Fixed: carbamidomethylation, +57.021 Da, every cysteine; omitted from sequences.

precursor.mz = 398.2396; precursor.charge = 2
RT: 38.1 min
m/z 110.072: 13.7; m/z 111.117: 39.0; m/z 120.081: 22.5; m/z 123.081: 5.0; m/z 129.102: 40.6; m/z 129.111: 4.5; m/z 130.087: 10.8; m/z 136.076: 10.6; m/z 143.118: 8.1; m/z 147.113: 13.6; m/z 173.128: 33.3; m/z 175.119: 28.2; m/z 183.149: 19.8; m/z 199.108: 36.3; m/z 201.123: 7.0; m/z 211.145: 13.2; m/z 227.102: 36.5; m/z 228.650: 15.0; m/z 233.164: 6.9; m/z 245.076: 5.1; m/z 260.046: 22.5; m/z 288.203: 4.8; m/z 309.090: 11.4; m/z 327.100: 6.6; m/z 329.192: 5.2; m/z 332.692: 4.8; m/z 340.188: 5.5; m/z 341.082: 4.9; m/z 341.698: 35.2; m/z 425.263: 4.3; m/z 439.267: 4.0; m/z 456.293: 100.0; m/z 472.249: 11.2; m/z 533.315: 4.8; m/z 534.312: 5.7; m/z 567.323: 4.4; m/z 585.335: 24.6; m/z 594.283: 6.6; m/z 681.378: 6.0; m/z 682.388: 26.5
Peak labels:
175.119  y1+ +R
288.203  y2+ +I
456.293  y4+ +PA
228.650  y4++
585.335  y5+ +E
682.388  y6+ +P
341.698  y6++
211.145  b2+ +LP
340.188  b3+ +E
439.267  y4-NH3+
567.323  y5-H2O+
332.692  y6-H2O++
183.149  a2+
199.108  internal PE-CO
227.102  internal PE
Proposed peptide: LPEPAIR, probability 99%
Theoretical neutral mass: 794.4650 Da
Precursor error: -0.5 ppm
Intensity explained: 54%
Bond coverage: 5 of 6
Protein's organism: Mus musculus
Observed mass: 794.465 Da
Order not shown by the fragments: P4-A5

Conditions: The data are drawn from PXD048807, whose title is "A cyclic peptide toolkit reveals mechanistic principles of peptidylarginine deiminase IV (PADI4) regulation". Sampled organism(s): Mus musculus. The sample: strain: E14 mouse embryonic stem cells; material: cell lysate; genotype: stable expression of human PADI4; extract: cyclic peptide pull-down. Digestion was done with trypsin. Precursors were fragmented using HCD; instrument: Q Exactive.